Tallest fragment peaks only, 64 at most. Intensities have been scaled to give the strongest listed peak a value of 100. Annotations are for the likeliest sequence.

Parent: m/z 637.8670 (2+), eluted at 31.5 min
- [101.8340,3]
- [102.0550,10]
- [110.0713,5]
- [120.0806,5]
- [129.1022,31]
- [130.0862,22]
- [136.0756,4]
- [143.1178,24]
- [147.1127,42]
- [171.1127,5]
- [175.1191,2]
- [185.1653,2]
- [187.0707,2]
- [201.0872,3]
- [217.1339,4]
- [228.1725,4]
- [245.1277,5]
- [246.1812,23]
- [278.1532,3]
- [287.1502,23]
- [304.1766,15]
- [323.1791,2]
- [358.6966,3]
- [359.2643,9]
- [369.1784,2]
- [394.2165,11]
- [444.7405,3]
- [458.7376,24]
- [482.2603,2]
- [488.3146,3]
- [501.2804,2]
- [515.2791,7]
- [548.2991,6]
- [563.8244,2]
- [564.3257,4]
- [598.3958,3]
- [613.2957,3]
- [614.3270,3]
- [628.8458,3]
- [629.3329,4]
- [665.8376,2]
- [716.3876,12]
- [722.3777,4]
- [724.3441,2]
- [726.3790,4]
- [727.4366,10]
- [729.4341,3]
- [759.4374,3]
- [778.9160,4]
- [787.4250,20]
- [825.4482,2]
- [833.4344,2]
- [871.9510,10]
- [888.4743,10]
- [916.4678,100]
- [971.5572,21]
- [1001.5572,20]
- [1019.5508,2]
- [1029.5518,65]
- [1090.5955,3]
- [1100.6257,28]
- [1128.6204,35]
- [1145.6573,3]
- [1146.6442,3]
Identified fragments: 147.1127 (y1+), 246.1812 (y2+), 359.2643 (y3+), 727.4366 (y7+), 971.5572 (y9+), 304.1766 (b2+), 548.2991 (b4+), 323.1791 (b5++), 716.3876 (b6+), 358.6966 (b6++), 787.4250 (b7+), 394.2165 (b7++), 916.4678 (b8+), 458.7376 (b8++), 1029.5518 (b9+), 515.2791 (b9++), 1128.6204 (b10+), 129.1022 (y1-H2O+), 130.0862 (y1-NH3+), 228.1725 (y2-H2O+), 287.1502 (b2-NH3+), 888.4743 (a8+), 1001.5572 (a9+), 1100.6257 (a10+), 201.0872 (internal-AE), 217.1339 (internal-PF-CO), 245.1277 (internal-PF), 369.1784 (internal-PAAE), 482.2603 (internal-PAAEL), 613.2957 (internal-PFPAAE), 102.0550 (immonium E), 120.0806 (immonium F)
Likeliest peptide: FRPFPAAELVK
Match probability: 0.99
Elemental formula: C62H95N15O14
Matched intensity: 82%
Bonds covered: 8 of 10
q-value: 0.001
Source protein: Pyruvate flavodoxin/ferredoxin oxidoreductase domain protein (Amuc_0799, B2UQ98)
Taxon: Akkermansia muciniphila

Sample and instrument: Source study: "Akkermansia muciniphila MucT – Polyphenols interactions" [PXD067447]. The sample derives from Akkermansia muciniphila ATCC BAA-835. Experimental condition: strain: MucT (ATCC BAA-835); material: cells; medium: basal medium; treatment: vehicle control; time: 21 h. The proteins were cleaved with trypsin. Mass spectrometer: Orbitrap Exploris 480. Fragmentation method: HCD.